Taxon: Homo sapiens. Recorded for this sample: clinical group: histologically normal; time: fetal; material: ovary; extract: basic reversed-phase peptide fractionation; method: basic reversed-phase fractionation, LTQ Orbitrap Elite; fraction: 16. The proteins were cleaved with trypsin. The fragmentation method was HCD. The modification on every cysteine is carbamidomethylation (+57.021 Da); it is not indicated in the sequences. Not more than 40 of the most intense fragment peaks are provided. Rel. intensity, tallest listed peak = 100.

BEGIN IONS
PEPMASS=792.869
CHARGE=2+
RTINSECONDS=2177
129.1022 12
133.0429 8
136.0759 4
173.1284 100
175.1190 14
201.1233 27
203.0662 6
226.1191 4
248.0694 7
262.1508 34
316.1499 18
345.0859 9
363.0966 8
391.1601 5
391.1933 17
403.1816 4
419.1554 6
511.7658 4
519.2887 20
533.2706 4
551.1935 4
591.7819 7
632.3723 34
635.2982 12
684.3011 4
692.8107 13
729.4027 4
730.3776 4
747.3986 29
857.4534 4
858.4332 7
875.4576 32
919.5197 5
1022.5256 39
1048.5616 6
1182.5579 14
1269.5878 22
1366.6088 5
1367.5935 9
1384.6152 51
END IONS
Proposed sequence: TVDSCFQDLKESR
How sure: very high
Close rivals: none found
Modified residues: only the fixed ones; Molecular formula: C65H105N19O25S; Monoisotopic mass: 1583.7250 Da; Share of listed intensity explained: 93%; Backbone bonds with an ion: 11 of 12; Source protein: Leucine zipper transcription factor-like protein 1 (LZTFL1, Q9NQ48); Organism: Homo sapiens
Peak labels: immonium C(cam) = 133.0429 | a(2) = 173.1284 | y(1) = 175.1190 | b(2) = 201.1233 | DS internal = 203.0662 | SC internal = 248.0694 | y(2) = 262.1508 | b(3) = 316.1499 | DSC-H2O internal = 345.0859 | DSC internal = 363.0966 | FQD internal = 391.1601 | y(3) = 391.1933 | b(4) = 403.1816 | y(8)++ = 511.7658 | y(4) = 519.2887 | CFQD internal = 551.1935 | y(9)++ = 591.7819 | y(5) = 632.3723 | y(10)++ = 635.2982 | y(11)-NH3++ = 684.3011 | y(11)++ = 692.8107 | y(6)-NH3 = 730.3776 | y(6) = 747.3986 | y(7)-H2O = 857.4534 | y(7)-NH3 = 858.4332 | y(7) = 875.4576 | y(8) = 1022.5256 | y(9) = 1182.5579 | y(10) = 1269.5878 | y(11)-H2O = 1366.6088 | y(11)-NH3 = 1367.5935 | y(11) = 1384.6152